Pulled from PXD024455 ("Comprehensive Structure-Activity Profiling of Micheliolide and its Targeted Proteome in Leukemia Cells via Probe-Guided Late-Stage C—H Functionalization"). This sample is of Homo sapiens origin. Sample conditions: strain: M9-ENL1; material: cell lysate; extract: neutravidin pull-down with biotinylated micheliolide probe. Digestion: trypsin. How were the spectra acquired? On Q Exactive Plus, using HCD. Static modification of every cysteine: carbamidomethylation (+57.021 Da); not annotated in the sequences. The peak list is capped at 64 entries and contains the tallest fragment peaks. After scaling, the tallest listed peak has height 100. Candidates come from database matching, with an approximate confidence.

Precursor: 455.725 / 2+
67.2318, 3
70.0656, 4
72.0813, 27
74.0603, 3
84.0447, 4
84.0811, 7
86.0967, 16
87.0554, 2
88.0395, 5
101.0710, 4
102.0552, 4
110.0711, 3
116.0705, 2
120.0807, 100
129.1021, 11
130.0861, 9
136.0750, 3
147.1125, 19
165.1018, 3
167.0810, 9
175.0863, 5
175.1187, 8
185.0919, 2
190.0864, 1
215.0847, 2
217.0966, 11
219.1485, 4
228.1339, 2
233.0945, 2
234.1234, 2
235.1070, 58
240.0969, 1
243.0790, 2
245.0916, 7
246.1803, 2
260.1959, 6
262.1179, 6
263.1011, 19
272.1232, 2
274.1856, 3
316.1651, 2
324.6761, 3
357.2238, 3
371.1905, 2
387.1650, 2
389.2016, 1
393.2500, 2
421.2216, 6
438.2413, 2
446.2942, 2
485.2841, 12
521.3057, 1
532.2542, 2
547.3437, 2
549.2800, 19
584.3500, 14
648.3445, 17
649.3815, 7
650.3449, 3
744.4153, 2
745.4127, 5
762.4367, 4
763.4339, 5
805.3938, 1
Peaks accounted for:
mz,ion
72.0813,immonium V
84.0447,immonium Q-NH3
88.0395,a1
101.0710,immonium Q
120.0807,immonium F
175.1187,y1
228.1339,int VQ
235.1070,a2
245.0916,b2-H2O
263.1011,b2
274.1856,y2
316.1651,y5-NH3 2+
324.6761,y5 2+
357.2238,y3-CH4SO
421.2216,y3
485.2841,y4-CH4SO
532.2542,y4-NH3
549.2800,y4
584.3500,y5-CH4SO
648.3445,y5
Putative peptide: DFVQM[+15.9949]VR - 0.90; DFVQVM[+15.9949]R - 0.05
The fragments do not clearly separate these candidates.
PTMs: oxidation on M5; Monoisotopic mass: 909.4378 Da; Bonds covered: 5 of 6; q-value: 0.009; Protein's organism: Homo sapiens; Precursor neutral mass: 909.435 Da; Residues the ladder does not order: D1-F2